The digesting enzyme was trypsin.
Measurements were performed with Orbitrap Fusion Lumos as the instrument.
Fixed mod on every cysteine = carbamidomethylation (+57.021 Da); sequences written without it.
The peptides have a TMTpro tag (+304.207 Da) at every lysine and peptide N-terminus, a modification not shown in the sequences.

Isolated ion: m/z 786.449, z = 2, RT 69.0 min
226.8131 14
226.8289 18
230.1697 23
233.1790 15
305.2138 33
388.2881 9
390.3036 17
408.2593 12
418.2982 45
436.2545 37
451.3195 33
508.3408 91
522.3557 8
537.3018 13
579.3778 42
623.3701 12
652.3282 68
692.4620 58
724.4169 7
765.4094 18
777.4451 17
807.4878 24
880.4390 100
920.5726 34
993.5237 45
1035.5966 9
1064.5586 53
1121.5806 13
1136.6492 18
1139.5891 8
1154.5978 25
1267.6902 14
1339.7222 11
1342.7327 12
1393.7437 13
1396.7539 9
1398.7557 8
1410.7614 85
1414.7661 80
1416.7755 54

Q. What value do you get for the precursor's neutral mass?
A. 1570.883 Da [(m/z − 1.00728) × 2].

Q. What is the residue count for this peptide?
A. The peptide has 9 residues.

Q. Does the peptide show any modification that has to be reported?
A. Modifications to report: none.

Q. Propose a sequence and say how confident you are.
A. MTDLDLAGK
Certainty: 0.99

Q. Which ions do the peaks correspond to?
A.
451.32,y1
508.34,y2
579.38,y3
692.46,y4
807.49,y5
920.57,y6
1035.60,y7
1136.65,y8
436.25,b1
537.30,b2
652.33,b3
765.41,b4
880.44,b5
993.52,b6
1064.56,b7
1121.58,b8
408.26,a1
777.45,parent-H2O^2
305.21,whole tag

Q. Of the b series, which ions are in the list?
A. b1, b2, b3, b4, b5, b6, b7 and b8.

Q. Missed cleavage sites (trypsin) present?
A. No site was missed.

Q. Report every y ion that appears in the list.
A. y1, y2, y3, y4, y5, y6, y7 and y8.